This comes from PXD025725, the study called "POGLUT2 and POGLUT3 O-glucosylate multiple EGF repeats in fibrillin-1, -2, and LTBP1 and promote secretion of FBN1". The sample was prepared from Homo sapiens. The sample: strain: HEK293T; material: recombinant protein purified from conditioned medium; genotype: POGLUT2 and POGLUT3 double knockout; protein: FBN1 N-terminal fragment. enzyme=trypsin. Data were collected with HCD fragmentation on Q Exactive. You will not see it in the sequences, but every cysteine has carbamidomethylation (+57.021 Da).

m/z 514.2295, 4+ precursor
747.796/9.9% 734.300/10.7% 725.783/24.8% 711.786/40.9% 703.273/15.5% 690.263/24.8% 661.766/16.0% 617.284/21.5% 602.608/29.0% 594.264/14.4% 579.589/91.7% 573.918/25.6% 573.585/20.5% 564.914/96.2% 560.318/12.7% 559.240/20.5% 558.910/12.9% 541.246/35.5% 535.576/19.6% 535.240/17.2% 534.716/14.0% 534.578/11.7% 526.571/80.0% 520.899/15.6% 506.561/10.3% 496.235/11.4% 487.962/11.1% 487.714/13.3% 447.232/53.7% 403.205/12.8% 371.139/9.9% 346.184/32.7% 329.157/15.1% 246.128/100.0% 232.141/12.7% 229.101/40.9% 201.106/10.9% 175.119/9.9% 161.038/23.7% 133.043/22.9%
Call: CIDVRPGYCYTALTNGR + a calcium ion in place of two protons (+37.947 Da) (site open)
Certainty: 40%
Fragment ions: y1 +R = 175.119, y2 +G = 232.141, y3 +N = 346.184, y4 +T = 447.232, y5 +L = 560.318, y15 3+ = 594.264, b12 2+ = 747.796, y3-NH3 = 329.157, b11-H2O 2+ = 703.273, a1 = 133.043, a2 = 246.128